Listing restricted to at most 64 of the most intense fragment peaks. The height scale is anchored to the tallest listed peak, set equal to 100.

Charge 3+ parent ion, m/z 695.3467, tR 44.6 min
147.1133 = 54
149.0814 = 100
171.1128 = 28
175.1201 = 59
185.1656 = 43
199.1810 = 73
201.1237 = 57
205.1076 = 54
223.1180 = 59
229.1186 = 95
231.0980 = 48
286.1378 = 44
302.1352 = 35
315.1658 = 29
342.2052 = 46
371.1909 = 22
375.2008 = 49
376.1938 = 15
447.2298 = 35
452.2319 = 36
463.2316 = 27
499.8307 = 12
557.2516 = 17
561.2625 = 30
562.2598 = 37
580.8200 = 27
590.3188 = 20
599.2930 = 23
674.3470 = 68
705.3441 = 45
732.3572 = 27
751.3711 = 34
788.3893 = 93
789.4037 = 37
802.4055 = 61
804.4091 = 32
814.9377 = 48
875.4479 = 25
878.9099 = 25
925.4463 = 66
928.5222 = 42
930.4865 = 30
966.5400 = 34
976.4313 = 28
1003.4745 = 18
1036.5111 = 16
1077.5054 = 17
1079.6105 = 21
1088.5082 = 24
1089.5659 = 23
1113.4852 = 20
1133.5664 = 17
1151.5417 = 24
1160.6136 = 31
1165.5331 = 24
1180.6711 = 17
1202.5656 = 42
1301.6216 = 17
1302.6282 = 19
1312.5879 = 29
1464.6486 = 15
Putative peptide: KSLGYAYVNYHNLADAER
P(correct): 99%
Alternatives: n/a
Chemical formula: C93H138N26O29
Precursor error: +2.9 ppm
Explained intensity: 25%
Cleavages seen: 9 of 17
From protein: Polyadenylate-binding protein (PF3D7_1224300, Q8I5H4)
Position in protein: 55-72
Measured neutral mass: 2083.018 Da
Explained peaks: y1 +R at 175.1201, y3 +AE at 375.2008, y5 +AD at 561.2625, y6 +L at 674.3470, y7 +N at 788.3893, y8 +H at 925.4463, y8++ at 463.2316, y9 +Y at 1088.5082, y10 +N at 1202.5656, y11 +V at 1301.6216, b14-NH3++ at 789.4037, LADA internal at 371.1909, y11 isotope at 1302.6282

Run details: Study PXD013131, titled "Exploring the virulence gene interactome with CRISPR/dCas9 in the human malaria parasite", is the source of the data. In terms of species, the sample is from Plasmodium falciparum 3D7. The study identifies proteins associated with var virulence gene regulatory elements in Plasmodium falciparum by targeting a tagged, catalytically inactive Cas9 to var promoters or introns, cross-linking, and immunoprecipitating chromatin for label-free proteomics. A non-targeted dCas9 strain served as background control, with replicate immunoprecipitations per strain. Formaldehyde cross-linked ring-stage parasites, nuclear chromatin sonicated, anti-HA immunoprecipitation of dCas9-3HA, on-bead trypsin/LysC digestion, C18 StageTip desalting; nanoLC-MS/MS data-dependent label-free on Q Exactive HF-X. Sample details: strain: 3D7. The proteins underwent trypsin digestion. Acquisition details: instrument Q Exactive HF-X, fragmentation HCD.